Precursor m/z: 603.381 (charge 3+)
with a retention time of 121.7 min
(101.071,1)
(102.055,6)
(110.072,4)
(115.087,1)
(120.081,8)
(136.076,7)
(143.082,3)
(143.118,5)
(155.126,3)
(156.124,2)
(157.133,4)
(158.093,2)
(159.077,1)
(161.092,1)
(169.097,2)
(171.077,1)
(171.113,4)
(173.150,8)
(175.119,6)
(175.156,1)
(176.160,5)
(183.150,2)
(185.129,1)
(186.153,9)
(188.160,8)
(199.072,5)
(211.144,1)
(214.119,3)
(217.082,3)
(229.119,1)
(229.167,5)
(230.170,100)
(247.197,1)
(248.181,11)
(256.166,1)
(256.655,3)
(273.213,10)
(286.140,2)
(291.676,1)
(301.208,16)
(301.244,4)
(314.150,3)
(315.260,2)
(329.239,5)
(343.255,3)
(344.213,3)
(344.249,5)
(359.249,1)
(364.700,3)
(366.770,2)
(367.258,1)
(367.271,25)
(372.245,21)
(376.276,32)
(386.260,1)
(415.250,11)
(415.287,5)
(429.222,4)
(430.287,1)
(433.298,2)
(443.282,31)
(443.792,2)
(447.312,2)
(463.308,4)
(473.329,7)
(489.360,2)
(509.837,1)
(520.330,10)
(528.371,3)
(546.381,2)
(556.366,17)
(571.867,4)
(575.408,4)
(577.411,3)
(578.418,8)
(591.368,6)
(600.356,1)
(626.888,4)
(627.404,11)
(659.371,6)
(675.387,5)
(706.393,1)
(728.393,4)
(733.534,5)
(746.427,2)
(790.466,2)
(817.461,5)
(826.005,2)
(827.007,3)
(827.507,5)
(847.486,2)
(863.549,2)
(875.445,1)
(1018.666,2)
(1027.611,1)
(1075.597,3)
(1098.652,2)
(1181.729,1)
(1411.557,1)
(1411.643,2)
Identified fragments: 230.17 -> tag ion; 376.28 -> y1; 443.28 -> b3; 367.27 -> y2++; 372.25 -> b2; 556.37 -> b4; 301.21 -> b1; 627.40 -> b5; 273.21 -> a1; 136.08 -> Y immonium; 591.37 -> y6++; 344.25 -> a2; 733.53 -> y2; 415.29 -> a3; 626.89 -> y7++; 1075.60 -> b9; 528.37 -> a4; 286.14 -> GLD internal; 1018.67 -> y5; 847.49 -> b7; 790.47 -> b6; 359.25 -> y1-NH3; 509.84 -> y5++; 1181.73 -> y6; 256.17 -> AAI internal
Peptide: [+229.1629]-AAAIAYGLDK[+229.1629]K[+229.1629] (toss-up); or [+229.1629]-AAALAYGLDK[+229.1629]K[+229.1629] (toss-up)
I/L variants: identical fragment masses.

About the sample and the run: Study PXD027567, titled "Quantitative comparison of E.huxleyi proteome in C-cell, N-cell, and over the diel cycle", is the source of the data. Species sampled: Emiliania huxleyi. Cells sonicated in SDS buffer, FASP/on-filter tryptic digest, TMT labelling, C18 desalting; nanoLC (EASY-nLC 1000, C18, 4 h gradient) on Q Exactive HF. The proteins underwent trypsin digestion. Note that the data were acquired on Q Exactive HF with HCD fragmentation.